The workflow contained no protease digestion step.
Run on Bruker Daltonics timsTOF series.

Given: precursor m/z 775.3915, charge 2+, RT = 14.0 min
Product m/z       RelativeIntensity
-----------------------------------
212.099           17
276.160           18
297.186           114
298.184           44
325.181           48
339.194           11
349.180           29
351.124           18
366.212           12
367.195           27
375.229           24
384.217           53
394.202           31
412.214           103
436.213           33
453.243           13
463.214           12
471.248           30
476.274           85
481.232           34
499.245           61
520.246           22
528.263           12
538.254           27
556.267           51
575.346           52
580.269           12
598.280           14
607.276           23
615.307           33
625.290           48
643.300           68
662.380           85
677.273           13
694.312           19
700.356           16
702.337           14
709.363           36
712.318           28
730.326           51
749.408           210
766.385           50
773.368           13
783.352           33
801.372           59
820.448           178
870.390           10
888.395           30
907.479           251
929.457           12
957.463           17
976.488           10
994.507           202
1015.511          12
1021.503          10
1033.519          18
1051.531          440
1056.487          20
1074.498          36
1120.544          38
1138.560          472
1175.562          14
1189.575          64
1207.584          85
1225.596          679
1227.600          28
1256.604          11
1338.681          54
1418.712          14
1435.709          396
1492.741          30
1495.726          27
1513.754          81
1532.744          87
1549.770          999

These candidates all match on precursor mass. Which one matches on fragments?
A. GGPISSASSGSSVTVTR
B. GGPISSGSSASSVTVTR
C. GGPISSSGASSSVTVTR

Best fit: B

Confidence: very high
Fragment ions:
276.160: y2
375.229: y3
476.274: y4
575.346: y5
662.380: y6
749.408: y7
820.448: y8
907.479: y9
994.507: y10
1051.531: y11
1138.560: y12
1225.596: y13
1338.681: y14
1435.709: y15
1492.741: y16
212.099: b3
325.181: b4
412.214: b5
499.245: b6
556.267: b7
643.300: b8
730.326: b9
801.372: b10
888.395: b11
1074.498: b13
1175.562: b14
976.488: y10-H2O
1033.519: y11-H2O
1120.544: y12-H2O
1207.584: y13-H2O
1418.712: y15-NH3
709.363: y15-H2O^2
394.202: b5-H2O
481.232: b6-H2O
538.254: b7-H2O
625.290: b8-H2O
712.318: b9-H2O
783.352: b10-H2O
870.390: b11-H2O
1056.487: b13-H2O
1256.604: b15-H2O
297.186: a4
384.217: a5
471.248: a6
615.307: a8
702.337: a9
773.368: a10
766.385: precursor-H2O^2
1549.770: precursor
298.184: a4 13C